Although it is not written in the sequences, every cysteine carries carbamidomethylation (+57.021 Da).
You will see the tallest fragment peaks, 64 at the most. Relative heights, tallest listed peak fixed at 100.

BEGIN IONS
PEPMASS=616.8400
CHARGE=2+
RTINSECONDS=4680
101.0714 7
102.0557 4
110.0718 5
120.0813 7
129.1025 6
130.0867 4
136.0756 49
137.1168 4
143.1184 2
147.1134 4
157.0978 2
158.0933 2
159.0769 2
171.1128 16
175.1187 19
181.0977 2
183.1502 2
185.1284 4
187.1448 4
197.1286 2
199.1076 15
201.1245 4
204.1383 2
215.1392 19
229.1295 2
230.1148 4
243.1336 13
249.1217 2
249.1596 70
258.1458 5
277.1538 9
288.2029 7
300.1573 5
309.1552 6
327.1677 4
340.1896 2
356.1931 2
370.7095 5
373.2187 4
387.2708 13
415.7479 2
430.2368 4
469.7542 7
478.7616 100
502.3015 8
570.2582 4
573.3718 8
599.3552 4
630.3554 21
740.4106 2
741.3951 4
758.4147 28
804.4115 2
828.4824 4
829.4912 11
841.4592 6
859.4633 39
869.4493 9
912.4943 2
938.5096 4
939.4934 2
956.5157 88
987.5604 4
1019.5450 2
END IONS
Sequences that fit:
* YIPTQQDVLR [45%]
* YLPTQQDVLR [45%]
Mass alone cannot separate the I and L versions.
Matched peaks for the first candidate: {"y1": 175.1187, "y2": 288.2029, "y3": 387.2708, "y4": 502.3015, "y5": 630.3554, "y6": 758.4147, "y7": 859.4633, "y7++": 430.2368, "y8": 956.5157, "y8++": 478.7616, "b2": 277.1538, "y1-NH3": 158.0933, "y6-H2O": 740.4106, "y6-NH3": 741.3951, "y6-H2O++": 370.7095, "y7-H2O": 841.4592, "y8-H2O": 938.5096, "y8-NH3": 939.4934, "y8-H2O++": 469.7542, "b3-H2O": 356.1931, "a2": 249.1596, "int PT-CO": 171.1128, "int PT-H2O": 181.0977, "int PT": 199.1076, "int TQ": 230.1148, "int PTQ-H2O": 309.1552, "int PTQ": 327.1677, "Q immonium": 101.0714, "Y immonium": 136.0756}

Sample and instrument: Sample: Homo sapiens. Precursors were fragmented using HCD.